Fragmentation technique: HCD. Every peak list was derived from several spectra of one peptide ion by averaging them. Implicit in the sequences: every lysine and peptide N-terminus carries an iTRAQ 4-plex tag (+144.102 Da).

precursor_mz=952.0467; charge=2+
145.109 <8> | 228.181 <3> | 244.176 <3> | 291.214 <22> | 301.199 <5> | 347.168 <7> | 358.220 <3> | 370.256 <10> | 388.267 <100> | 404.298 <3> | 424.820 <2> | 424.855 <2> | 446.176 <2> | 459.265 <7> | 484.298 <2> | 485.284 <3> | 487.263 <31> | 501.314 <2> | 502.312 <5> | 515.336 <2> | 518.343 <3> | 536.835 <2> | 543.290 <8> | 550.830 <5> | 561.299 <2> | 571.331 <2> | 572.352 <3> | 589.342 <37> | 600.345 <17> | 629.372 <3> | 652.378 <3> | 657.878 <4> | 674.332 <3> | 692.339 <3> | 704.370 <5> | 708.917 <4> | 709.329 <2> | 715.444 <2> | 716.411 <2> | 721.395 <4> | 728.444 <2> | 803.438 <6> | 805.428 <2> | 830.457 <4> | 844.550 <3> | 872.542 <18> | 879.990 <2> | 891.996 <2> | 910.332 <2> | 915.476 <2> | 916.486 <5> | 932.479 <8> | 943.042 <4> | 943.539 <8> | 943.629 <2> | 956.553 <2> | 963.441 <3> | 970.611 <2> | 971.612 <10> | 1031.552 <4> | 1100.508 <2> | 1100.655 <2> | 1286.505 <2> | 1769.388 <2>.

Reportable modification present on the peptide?
None to report.

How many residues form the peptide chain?
13 residues.

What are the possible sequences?
VNEIKVEVDSNPK 0.99

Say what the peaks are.
291.21 (y1), 388.27 (y2), 502.31 (y3), 589.34 (y4), 704.37 (y5), 803.44 (y6), 932.48 (y7), 1031.55 (y8), 652.38 (y9(2+)), 708.92 (y10(2+)), 830.46 (y12(2+)), 244.18 (b1), 358.22 (b2), 487.26 (b3), 600.35 (b4), 872.54 (b5), 971.61 (b6), 1100.66 (b7), 550.83 (b7(2+)), 657.88 (b9(2+)), 370.26 (y2-H2O), 484.30 (y3-H2O), 485.28 (y3-NH3), 571.33 (y4-H2O), 459.27 (a3), 572.35 (a4), 844.55 (a5), 943.63 (a6), 943.04 (precursor-H2O(2+)), 943.54 (precursor-NH3(2+)), 501.31 (internal KVE), 515.34 (internal EIK), 629.37 (internal NEIK), 145.11 (cleaved tag)